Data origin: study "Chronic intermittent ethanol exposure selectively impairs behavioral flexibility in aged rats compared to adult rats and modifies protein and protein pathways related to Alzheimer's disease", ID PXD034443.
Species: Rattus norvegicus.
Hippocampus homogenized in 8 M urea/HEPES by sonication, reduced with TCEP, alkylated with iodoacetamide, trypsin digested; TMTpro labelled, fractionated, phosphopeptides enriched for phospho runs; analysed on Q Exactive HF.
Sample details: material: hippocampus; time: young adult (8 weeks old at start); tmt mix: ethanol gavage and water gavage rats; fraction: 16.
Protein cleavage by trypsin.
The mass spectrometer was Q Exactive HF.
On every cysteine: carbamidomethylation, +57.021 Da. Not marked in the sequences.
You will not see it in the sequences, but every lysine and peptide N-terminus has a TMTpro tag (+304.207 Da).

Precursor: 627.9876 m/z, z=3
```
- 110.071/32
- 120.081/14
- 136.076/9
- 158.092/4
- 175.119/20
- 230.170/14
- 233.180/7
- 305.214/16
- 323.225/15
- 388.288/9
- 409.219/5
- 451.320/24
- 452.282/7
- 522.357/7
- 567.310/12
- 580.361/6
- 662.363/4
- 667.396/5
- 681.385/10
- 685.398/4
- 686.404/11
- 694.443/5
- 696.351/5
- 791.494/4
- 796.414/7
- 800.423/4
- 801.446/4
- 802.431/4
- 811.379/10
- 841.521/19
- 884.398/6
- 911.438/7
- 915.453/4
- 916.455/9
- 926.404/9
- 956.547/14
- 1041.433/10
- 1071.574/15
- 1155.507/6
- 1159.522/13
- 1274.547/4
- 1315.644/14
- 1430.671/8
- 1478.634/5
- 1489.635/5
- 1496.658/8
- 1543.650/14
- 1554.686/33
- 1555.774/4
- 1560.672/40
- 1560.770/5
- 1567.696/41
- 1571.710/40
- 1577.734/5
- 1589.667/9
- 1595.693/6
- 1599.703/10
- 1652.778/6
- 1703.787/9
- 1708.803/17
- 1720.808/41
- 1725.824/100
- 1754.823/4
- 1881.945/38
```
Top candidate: FDEDDDKSFR
ID confidence: 0.99
Modified residues: only the fixed ones
Monoisotopic mass: 1880.9402 Da
Error: +0.4 ppm
Bonds covered: 9 of 9
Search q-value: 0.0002
Observed mass: 1880.941 Da
Annotated peaks: precursor = 1881.95, y1 = 175.12, y4 = 841.52, intact tag = 305.21, y6 = 1071.57, y8 = 1315.64, y5 = 956.55, immonium F = 120.08, b2 = 567.31, b6 = 1041.43, b4 = 811.38, b5 = 926.40, y9 = 1430.67, b1 = 452.28, b3 = 696.35, b8 = 1560.77, y3 = 409.22, y1-NH3 = 158.09